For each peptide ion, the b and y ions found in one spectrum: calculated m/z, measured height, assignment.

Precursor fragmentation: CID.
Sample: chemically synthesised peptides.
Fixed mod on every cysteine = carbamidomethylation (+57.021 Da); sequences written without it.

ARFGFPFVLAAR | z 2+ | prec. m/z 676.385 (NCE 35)
* 1177.652=280 [b11]
* 1124.625=699 [y10]
* 1106.615=150 [b10]
* 1035.577=210 [b9]
* 977.557=310 [y9]
* 922.493=280 [b8]
* 920.535=130 [y8]
* 823.425=130 [b7]
* 773.467=999 [y7]
* 640.867=70 [y11(2+)]
* 589.329=10 [b11(2+)]
* 579.304=120 [b5]
* 562.816=130 [y10(2+)]
* 553.811=40 [b10(2+)]
* 529.346=80 [y5]
* 518.292=90 [b9(2+)]
* 461.750=140 [b8(2+)]
* 460.771=30 [y8(2+)]
* 432.235=30 [b4]
* 430.277=80 [y4]
* 412.216=40 [b7(2+)]
* 387.237=20 [y7(2+)]
* 375.214=30 [b3]
* 338.682=10 [b6(2+)]
* 317.193=40 [y3]
* 246.156=30 [y2]
* 228.146=90 [b2]

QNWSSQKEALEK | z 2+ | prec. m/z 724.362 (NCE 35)
* 1301.612=166 [b11]
* 1205.616=333 [y10]
* 1019.537=333 [y9]
* 932.505=500 [y8]
* 717.414=500 [y6]
* 660.333=333 [y11(2+)]
* 651.310=999 [b11(2+)]
* 603.252=666 [b5]
* 589.319=333 [y5]
* 460.277=500 [y4]
* 429.188=333 [b3]
* 389.239=166 [y3]
* 276.155=333 [y2]

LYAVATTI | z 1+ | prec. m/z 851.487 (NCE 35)
* 738.403=55 [y7]
* 720.393=999 [b7]
* 619.345=611 [b6]
* 575.340=111 [y6]
* 518.297=500 [b5]
* 504.303=204 [y5]
* 447.260=204 [b4]
* 405.234=130 [y4]
* 348.192=166 [b3]
* 334.197=55 [y3]
* 277.155=55 [b2]

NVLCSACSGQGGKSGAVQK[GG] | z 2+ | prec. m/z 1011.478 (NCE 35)
* 1808.838=80 [y17]
* 1761.801=500 [b18]
* 1695.754=160 [y16]
* 1633.742=939 [b17]
* 1535.723=649 [y15]
* 1534.674=240 [b16]
* 1463.637=90 [b15]
* 1448.691=200 [y14]
* 1406.615=120 [b14]
* 1377.654=579 [y13]
* 1319.583=400 [b13]
* 1217.623=350 [y12]
* 1191.488=60 [b12]
* 1134.467=90 [b11]
* 1130.591=440 [y11]
* 1077.445=320 [b10]
* 1073.570=60 [y10]
* 954.457=939 [y18(2+)]
* 949.387=180 [b9]
* 945.511=999 [y9]
* 904.923=639 [y17(2+)]
* 892.365=80 [b8]
* 888.490=500 [y8]
* 881.404=90 [b18(2+)]
* 848.380=410 [y16(2+)]
* 831.468=250 [y7]
* 817.375=190 [b17(2+)]
* 805.333=110 [b7]
* 768.365=200 [y15(2+)]
* 724.849=60 [y14(2+)]
* 703.373=500 [y6]
* 689.331=180 [y13(2+)]
* 660.295=30 [b13(2+)]
* 645.302=130 [b6]
* 616.341=160 [y5]
* 609.315=20 [y12(2+)]
* 574.265=40 [b5]
* 559.320=100 [y4]
* 537.289=20 [y10(2+)]
* 488.283=300 [y3]
* 487.233=50 [b4]
* 473.259=20 [y9(2+)]
* 389.214=699 [y2]
* 327.203=40 [b3]

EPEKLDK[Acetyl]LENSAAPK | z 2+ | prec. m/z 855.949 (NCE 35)
* 1564.785=20 [b14]
* 1467.733=310 [b13]
* 1396.695=80 [b12]
* 1355.753=50 [y12]
* 1325.658=20 [b11]
* 1238.626=30 [b10]
* 1227.658=290 [y11]
* 1124.583=50 [b9]
* 1114.574=539 [y10]
* 999.547=490 [y9]
* 995.541=60 [b8]
* 882.457=40 [b7]
* 829.441=280 [y8]
* 791.428=999 [y14(2+)]
* 782.896=40 [b14(2+)]
* 742.901=270 [y13(2+)]
* 734.370=110 [b13(2+)]
* 716.357=320 [y7]
* 712.351=110 [b6]
* 698.851=30 [b12(2+)]
* 678.380=460 [y12(2+)]
* 663.333=70 [b11(2+)]
* 614.333=30 [y11(2+)]
* 597.324=90 [b5]
* 587.315=220 [y6]
* 562.795=60 [b9(2+)]
* 498.274=20 [b8(2+)]
* 484.240=50 [b4]
* 473.272=130 [y5]
* 441.732=20 [b7(2+)]
* 386.240=50 [y4]
* 356.145=30 [b3]
* 315.203=130 [y3]
* 244.166=120 [y2]

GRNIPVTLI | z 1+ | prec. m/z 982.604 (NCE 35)
* 925.583=166 [y8]
* 851.510=999 [b8]
* 738.426=389 [b7]
* 655.439=222 [y6]
* 637.378=222 [b6]
* 542.355=943 [y5]
* 441.257=389 [b4]
* 346.234=55 [y3]
* 328.173=333 [b3]

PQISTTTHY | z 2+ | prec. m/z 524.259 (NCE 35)
* 950.458=70 [y8]
* 866.437=70 [b8]
* 822.399=999 [y7]
* 729.378=40 [b7]
* 709.315=649 [y6]
* 628.330=10 [b6]
* 622.283=110 [y5]
* 475.733=30 [y8(2+)]
* 433.722=559 [b8(2+)]
* 426.235=60 [b4]
* 420.188=230 [y3]
* 411.703=80 [y7(2+)]
* 339.203=270 [b3]
* 319.140=140 [y2]
* 311.645=20 [y5(2+)]
* 226.119=689 [b2]
* 182.081=70 [y1]

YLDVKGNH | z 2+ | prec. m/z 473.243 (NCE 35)
* 790.409=140 [b7]
* 782.416=70 [y7]
* 669.331=999 [y6]
* 554.305=228 [y5]
* 491.250=88 [b4]
* 455.236=614 [y4]
* 395.708=35 [b7(2+)]
* 392.182=508 [b3]
* 335.169=333 [y6(2+)]
* 327.141=193 [y3]
* 310.176=18 [b5(2+)]
* 277.656=105 [y5(2+)]
* 277.155=263 [b2]
* 270.120=18 [y2]
* 156.077=105 [y1]

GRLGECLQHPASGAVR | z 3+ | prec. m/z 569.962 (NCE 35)
* 1051.510=140 [b9]
* 922.485=20 [y9]
* 914.451=350 [b8]
* 794.427=140 [y8]
* 786.393=70 [b7]
* 767.383=80 [b15(2+)]
* 747.878=100 [y14(2+)]
* 717.849=90 [b14(2+)]
* 691.336=40 [y13(2+)]
* 682.330=20 [b13(2+)]
* 673.309=50 [b6]
* 657.368=999 [y7]
* 610.304=50 [b11(2+)]
* 598.304=80 [y11(2+)]
* 574.785=10 [b10(2+)]
* 560.315=170 [y6]
* 526.259=420 [b9(2+)]
* 518.288=30 [y10(2+)]
* 513.278=80 [b5]
* 489.278=140 [y5]
* 457.729=30 [b8(2+)]
* 402.246=40 [y4]
* 397.717=90 [y8(2+)]
* 393.700=50 [b7(2+)]
* 384.235=20 [b4]
* 337.158=20 [b6(2+)]
* 329.188=150 [y7(2+)]
* 175.119=10 [y1]

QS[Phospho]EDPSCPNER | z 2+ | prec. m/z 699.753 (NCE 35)
* 1270.441=10 [y10]
* 974.400=60 [y8]
* 884.249=60 [b7]
* 859.373=529 [y7]
* 762.320=30 [y6]
* 724.219=30 [b6]
* 675.288=230 [y5]
* 637.187=30 [b5]
* 635.724=20 [y10(2+)]
* 552.225=30 [y9(2+)]
* 540.134=230 [b4]
* 515.257=999 [y4]
* 487.703=30 [y8(2+)]
* 430.190=330 [y7(2+)]
* 425.107=230 [b3]
* 418.204=20 [y3]
* 304.162=20 [y2]
* 296.064=20 [b2]